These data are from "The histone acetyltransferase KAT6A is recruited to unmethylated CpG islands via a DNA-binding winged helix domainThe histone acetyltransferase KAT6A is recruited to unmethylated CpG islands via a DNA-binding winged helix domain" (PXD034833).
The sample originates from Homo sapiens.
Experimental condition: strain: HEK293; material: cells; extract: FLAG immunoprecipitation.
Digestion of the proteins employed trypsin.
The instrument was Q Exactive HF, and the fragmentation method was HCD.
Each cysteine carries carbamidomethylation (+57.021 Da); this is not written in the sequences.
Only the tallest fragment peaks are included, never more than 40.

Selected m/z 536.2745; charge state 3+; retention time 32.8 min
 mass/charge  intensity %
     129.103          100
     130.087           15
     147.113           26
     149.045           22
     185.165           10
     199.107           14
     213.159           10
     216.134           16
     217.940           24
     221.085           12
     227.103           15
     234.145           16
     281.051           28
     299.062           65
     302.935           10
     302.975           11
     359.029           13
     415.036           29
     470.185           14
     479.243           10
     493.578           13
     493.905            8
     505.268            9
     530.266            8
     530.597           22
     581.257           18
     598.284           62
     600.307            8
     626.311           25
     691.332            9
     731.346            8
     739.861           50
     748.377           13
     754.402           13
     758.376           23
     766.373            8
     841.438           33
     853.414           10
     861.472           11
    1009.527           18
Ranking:
1) KPEENPASKFSSASK: near certain, 99%
Modifications: none
Elemental formula: C69H111N19O25
Calculated mass: 1605.7999 Da
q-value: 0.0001
Protein: Eukaryotic translation initiation factor 4B (EIF4B, P23588)
Observed mass: 1605.802 Da
Fragment ions:
* 129.103 = y1-H2O
* 130.087 = y1-NH3
* 147.113 = y1
* 199.107 = internal PE-CO
* 216.134 = y2-H2O
* 227.103 = internal PE
* 234.145 = y2
* 470.185 = internal PEEN
* 479.243 = y5
* 493.578 = y14+++
* 505.268 = y10++
* 530.266 = precursor-H2O+++
* 530.597 = precursor-NH3+++
* 581.257 = b5-NH3
* 598.284 = b5
* 626.311 = y6
* 691.332 = y13++
* 731.346 = y14-NH3++
* 739.861 = y14++
* 754.402 = y7
* 766.373 = b7
* 841.438 = y8
* 853.414 = b8
* 1009.527 = y10